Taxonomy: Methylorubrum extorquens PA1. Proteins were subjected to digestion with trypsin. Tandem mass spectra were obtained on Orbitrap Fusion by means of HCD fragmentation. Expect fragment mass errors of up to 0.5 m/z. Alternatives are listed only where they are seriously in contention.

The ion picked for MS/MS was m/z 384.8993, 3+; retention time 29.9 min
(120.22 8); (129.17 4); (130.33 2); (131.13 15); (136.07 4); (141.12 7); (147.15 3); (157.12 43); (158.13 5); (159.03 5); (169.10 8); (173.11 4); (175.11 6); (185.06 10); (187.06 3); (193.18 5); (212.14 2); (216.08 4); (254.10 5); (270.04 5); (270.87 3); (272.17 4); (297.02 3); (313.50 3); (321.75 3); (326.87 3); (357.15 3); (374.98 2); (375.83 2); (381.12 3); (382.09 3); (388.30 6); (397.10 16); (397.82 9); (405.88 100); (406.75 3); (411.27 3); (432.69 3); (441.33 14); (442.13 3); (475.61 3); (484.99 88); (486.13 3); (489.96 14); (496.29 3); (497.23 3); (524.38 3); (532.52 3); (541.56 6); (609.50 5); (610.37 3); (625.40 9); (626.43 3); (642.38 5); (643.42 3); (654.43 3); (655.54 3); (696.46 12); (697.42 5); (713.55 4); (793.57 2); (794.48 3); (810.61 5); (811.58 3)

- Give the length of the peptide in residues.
  Residue count: 11.

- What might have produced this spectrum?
  ALSAPATLRPR, 99%

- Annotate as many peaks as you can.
  * 405.88 = y7²⁺
* 484.99 = y9²⁺
* 157.12 = a2 or y1-H2O
* 397.10 = y7-H2O²⁺ or y7-NH3²⁺
* 441.33 = y8²⁺ or b9²⁺
* 489.96 = b10²⁺
* 696.46 = y6-NH3
* 185.06 = b2
* 625.40 = y5-NH3
* 175.11 = y1
* 810.61 = y7
* 697.42 = y6-NH3+i
* 642.38 = y5
* 713.55 = y6
* 811.58 = y7+i
* 626.43 = y5-NH3+i

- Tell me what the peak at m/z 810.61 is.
  The annotation at m/z 810.61 is y7, which stands for the last 7 residues (PATLRPR), charge 1+.

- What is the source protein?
  Pyruvate dehydrogenase [ubiquinone] (poxB, A0AAX3WMM7), residues 173 to 183.